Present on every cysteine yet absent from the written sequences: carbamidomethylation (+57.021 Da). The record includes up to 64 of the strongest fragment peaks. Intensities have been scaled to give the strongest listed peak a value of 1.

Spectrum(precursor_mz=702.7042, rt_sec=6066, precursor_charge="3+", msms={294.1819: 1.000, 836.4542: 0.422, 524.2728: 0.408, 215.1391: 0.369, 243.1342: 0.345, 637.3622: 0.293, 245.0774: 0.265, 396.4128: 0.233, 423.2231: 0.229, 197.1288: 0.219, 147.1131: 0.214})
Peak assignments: 147.1131 y1 +K; 294.1819 y2 +F; 423.2231 y3 +E; 524.2728 y4 +T; 637.3622 y5 +I; 836.4542 y7 +AQ; 197.1288 internal-IT-H2O; 215.1391 internal-IT; 243.1342 internal-EL; 245.0774 internal-DE
Potential peptides:
* QKILDEATELEAQITEFK (prob. 90%)
Modified residues: none
Molecular formula: C93H152N22O33
Monoisotopic mass: 2105.0892 Da
Precursor error: +0.7 ppm
Matched intensity: 94%
Cleavages seen: 6 of 17
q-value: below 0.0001
Precursor neutral mass: 2105.091 Da
Residues the ladder does not order: Q1-E11, A12-Q13

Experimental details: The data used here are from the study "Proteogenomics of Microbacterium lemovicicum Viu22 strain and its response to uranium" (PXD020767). Taxonomy: Microbacterium sp. LEw-1055. Conditions of this sample: strain: Viu22. The peptides come from proteins digested with trypsin. The mass spectrometer was Q Exactive HF.